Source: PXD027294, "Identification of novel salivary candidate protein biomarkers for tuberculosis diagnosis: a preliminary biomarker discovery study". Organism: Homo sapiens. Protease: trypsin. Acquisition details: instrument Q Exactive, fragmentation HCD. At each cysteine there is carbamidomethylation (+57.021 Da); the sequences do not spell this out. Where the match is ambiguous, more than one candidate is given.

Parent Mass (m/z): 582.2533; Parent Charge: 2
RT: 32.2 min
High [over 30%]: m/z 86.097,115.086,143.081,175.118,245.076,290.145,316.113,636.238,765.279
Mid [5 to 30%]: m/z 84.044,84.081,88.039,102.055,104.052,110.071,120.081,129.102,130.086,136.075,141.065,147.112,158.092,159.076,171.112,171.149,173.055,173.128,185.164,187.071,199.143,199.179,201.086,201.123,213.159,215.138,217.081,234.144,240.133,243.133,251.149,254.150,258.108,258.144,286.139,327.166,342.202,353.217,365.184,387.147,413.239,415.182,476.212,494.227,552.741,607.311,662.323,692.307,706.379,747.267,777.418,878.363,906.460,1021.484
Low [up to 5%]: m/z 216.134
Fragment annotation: y1 175.118 | y2 290.145 | y4 476.212 | y5 636.238 | y6 765.279 | y7 878.363 | b2 173.055 | b3 286.139 | y1-NH3 158.092 | y6-H2O 747.267 | a3 258.144 | internal DLL 342.202 | Imm-E-H2O 84.044 | Imm-L/I 86.097 | Imm-D 88.039 | Imm-E 102.055
Top hit: GDLLECADDR
Confidence: high
Modifications: only the fixed ones
Elemental formula: C45H74N14O20S
Theoretical neutral mass: 1162.4925 Da
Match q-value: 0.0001
Observed mass: 1162.492 Da
Specificity: one end was not made by the enzyme